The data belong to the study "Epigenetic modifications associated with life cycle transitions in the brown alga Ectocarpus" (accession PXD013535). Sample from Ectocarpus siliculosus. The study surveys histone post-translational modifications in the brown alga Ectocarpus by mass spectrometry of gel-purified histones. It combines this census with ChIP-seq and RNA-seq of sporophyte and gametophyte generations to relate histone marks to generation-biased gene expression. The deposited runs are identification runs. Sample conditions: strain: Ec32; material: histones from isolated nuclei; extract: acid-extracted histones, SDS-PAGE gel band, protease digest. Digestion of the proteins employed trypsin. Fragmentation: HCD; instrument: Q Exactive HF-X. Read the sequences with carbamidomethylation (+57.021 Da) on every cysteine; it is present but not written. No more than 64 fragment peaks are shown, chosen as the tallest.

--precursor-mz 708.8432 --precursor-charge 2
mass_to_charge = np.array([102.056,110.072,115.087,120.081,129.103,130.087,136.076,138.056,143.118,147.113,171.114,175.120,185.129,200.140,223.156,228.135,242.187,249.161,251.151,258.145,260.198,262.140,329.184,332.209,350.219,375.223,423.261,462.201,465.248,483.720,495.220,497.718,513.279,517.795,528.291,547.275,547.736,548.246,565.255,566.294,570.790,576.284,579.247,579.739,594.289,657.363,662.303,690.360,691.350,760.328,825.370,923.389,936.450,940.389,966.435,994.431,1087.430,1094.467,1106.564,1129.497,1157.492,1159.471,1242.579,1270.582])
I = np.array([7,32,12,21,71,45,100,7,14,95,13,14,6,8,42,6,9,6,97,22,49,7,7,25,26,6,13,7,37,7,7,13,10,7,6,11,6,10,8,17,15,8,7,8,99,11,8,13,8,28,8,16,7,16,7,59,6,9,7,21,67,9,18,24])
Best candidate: FEDRPDYAYLK - confident
Mods: none
Chemical formula: C66H93N15O20
Error: -0.2 ppm
Share of listed intensity explained: 53%
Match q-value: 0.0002
Organism: Ectocarpus siliculosus
Matched peaks: 147.113 = y1 | 260.198 = y2 | 423.261 = y3 | 657.363 = y5 | 329.184 = y5++ | 513.279 = y8++ | 570.790 = y9++ | 548.246 = b4 | 760.328 = b6 | 923.389 = b7 | 462.201 = b7++ | 994.431 = b8 | 497.718 = b8++ | 1157.492 = b9 | 579.247 = b9++ | 1270.582 = b10 | 129.103 = y1-H2O | 130.087 = y1-NH3 | 242.187 = y2-H2O | 966.435 = a8 | 1129.497 = a9 | 1242.579 = a10 | 102.056 = Imm-E | 120.081 = Imm-F | 136.076 = Imm-Y